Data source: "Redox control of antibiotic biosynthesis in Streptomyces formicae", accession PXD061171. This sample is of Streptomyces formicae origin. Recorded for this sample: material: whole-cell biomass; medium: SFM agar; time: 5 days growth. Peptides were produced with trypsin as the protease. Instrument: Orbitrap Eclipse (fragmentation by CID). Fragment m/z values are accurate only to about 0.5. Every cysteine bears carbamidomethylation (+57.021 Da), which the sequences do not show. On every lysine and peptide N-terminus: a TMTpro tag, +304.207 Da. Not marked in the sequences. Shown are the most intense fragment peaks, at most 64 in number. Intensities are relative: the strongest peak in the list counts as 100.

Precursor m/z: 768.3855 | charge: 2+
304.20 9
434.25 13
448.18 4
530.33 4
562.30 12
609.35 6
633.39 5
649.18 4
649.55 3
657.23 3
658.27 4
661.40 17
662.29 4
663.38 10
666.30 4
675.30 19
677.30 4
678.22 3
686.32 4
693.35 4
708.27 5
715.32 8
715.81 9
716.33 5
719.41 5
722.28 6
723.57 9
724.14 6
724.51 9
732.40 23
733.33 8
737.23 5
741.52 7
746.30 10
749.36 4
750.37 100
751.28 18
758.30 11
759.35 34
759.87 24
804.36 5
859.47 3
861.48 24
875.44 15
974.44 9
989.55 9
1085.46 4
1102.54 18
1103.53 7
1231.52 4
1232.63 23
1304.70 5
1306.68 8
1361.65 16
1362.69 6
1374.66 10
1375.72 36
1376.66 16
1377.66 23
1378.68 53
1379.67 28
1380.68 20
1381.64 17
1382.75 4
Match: EQVAEQNEER
Chance of being right: 99%
Elemental formula: C56[13C]7H103N17[15N]2O25; Calculated mass: 1534.7548 Da; Precursor error: +1.1 ppm; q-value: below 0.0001; Observed mass: 1534.756 Da; Residues whose order the peaks leave open: none
Peak annotations: 304.20 is y(2) | 434.25 is b(1) | 530.33 is y(4)-NH3 | 562.30 is b(2) | 633.39 is a(3) | 657.23 is y(5)-H2O | 658.27 is y(5)-NH3 | 661.40 is b(3) | 662.29 is b(3) M+1 | 675.30 is y(5) | 715.32 is b(4)-NH3 | 732.40 is b(4) | 733.33 is b(4) M+1 | 759.35 is parent-H2O++ | 804.36 is y(6) | 861.48 is b(5) | 875.44 is y(7) | 974.44 is y(8) | 989.55 is b(6) | 1102.54 is y(9) | 1103.53 is b(7) | 1232.63 is b(8) | 1361.65 is b(9) | 1362.69 is b(9) M+1